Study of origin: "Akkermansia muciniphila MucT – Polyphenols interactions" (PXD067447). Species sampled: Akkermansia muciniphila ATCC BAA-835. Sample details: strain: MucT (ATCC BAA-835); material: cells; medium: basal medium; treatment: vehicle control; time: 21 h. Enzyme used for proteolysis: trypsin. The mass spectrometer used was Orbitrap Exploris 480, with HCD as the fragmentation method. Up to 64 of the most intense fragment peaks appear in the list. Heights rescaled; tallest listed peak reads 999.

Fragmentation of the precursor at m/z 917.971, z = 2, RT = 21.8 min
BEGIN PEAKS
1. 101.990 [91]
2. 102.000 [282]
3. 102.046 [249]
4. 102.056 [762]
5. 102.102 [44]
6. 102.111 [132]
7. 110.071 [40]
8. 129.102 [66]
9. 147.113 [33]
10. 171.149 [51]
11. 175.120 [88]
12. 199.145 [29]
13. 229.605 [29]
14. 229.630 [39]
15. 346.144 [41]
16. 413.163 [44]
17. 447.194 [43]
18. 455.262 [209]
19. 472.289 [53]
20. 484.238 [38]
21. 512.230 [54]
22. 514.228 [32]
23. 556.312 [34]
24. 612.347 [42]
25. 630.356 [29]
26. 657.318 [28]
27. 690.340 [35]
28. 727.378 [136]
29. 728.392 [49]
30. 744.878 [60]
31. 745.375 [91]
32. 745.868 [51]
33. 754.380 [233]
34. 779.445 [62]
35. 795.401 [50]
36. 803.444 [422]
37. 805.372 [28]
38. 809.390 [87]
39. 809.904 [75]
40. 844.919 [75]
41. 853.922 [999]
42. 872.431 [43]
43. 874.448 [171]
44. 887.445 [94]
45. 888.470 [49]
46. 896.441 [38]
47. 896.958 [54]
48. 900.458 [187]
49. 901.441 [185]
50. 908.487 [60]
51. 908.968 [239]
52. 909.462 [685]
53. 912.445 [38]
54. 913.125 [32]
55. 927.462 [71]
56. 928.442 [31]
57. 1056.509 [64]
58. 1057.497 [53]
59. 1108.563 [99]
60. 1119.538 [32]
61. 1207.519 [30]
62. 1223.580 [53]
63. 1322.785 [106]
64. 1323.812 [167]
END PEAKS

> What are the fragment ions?
- y1, 147.113
- y6, 779.445
- y7, 908.487
- y9, 1108.563
- y10, 1223.580
- y11^2, 690.340
- y13^2, 754.380
- b2, 199.145
- b6, 612.347
- b7, 727.378
- b9, 927.462
- b10, 1056.509
- b13^2, 744.878
- b14^2, 809.390
- b15^2, 844.919
- y1-H2O, 129.102
- y13-H2O^2, 745.375
- y13-NH3^2, 745.868
- y14-H2O^2, 809.904
- a2, 171.149
- p-H2O^2, 908.968
- p-NH3^2, 909.462
- immonium E, 102.056

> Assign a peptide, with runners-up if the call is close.
* VVEAGRDAEELYREAK 99%

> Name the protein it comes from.
Transcription antitermination protein NusB (nusB, B2UNF0), residues 190 to 205.

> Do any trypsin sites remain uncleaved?
2, located after R6 and R13.